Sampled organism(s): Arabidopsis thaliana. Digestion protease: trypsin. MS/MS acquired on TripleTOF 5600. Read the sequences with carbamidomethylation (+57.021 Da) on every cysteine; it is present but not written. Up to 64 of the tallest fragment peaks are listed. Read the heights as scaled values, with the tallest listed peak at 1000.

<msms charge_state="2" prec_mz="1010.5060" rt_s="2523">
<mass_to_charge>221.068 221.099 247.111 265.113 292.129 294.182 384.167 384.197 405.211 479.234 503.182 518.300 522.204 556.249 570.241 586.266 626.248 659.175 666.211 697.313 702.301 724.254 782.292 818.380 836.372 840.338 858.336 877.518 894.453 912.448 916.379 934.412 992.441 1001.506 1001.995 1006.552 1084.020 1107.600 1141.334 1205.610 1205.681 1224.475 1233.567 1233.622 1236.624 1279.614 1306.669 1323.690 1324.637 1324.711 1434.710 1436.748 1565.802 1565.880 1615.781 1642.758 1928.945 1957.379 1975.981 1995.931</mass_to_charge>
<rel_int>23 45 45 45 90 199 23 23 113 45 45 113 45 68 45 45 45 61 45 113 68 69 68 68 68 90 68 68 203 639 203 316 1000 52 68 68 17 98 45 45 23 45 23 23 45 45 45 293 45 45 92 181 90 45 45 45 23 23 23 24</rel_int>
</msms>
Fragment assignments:
- 292.13: b3
- 405.21: y3
- 518.30: y4
- 697.31: b6
- 877.52: y7
- 1001.51: p-H2O²⁺
- 1002.00: p-NH3²⁺
- 1006.55: y8
- 1107.60: y9
- 1236.62: y10
- 1306.67: y11-NH3
- 1323.69: y11
- 1436.75: y12
- 1565.80: y13
- 1615.78: b14
Candidates, best first:
* YGAYEISETEVFILTER - fairly confident
Mods: none
Theoretical neutral mass: 2018.9837 Da
Error: +6.8 ppm
Explained intensity: 25%
Bond coverage: 10 of 16
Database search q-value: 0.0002
Observed mass: 2018.997 Da
Stretches of unproven order: Y1-A3, V11-I13, T15-R17